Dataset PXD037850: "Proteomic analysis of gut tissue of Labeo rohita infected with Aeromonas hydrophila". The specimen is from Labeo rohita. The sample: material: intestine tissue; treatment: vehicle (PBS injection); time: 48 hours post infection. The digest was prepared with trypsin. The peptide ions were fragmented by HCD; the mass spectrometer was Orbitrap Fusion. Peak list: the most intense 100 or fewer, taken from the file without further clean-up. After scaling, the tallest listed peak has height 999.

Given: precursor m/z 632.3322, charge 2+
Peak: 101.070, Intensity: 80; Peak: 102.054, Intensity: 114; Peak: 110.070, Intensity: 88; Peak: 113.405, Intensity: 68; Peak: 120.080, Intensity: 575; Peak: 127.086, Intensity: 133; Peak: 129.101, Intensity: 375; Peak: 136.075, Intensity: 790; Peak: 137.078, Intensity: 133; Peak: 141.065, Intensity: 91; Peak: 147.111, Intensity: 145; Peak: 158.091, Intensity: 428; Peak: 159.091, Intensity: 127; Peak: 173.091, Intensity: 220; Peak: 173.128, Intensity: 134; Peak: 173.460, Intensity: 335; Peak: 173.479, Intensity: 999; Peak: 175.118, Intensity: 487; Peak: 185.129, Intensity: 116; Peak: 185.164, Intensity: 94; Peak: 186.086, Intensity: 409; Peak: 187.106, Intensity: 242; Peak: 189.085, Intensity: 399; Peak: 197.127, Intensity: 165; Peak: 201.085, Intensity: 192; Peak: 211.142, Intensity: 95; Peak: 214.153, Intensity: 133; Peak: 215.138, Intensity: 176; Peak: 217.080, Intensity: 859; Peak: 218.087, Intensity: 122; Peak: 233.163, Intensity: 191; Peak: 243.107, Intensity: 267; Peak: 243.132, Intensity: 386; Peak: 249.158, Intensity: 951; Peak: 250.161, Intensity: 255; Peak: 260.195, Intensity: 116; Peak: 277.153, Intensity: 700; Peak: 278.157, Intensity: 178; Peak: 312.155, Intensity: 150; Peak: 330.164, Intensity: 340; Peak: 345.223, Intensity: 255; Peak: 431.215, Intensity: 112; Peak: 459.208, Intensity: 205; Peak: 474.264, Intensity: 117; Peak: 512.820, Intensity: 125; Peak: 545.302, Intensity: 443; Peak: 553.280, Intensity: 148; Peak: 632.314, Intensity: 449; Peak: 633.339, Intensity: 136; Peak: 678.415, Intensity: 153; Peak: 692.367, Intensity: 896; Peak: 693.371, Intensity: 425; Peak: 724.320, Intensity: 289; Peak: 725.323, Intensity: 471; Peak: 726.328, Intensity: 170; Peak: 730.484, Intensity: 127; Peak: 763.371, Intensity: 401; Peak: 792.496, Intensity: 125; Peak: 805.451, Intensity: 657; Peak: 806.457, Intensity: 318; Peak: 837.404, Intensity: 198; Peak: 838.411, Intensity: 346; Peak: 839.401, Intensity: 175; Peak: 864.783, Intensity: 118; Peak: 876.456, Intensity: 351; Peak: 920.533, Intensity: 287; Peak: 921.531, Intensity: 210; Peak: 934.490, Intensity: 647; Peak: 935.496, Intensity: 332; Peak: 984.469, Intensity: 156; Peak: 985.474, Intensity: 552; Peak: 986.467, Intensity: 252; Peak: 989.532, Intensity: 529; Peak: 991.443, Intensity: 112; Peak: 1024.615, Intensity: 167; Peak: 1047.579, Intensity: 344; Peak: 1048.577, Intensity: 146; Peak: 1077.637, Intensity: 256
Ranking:
1. SELELFAEGLR [99%]
Modified residues: none
Precursor error: -0.6 ppm
Share of listed intensity explained: 35%
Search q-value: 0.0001
Observed mass: 1262.650 Da
Order taken from the database: S1-E2, G9-L10
Peak assignments: imm E 102.054, imm F 120.080, y1-NH3 158.091, y1 175.118, a2 189.085, b2 217.080, b3-H2O 312.155, b3 330.164, y3 345.223, b4 459.208, y4 474.264, y5 545.302, y6 692.367, y6+i 693.371, y7 805.451, y7+i 806.457, y8 934.490, y8+i 935.496, y9 1047.579, y9+i 1048.577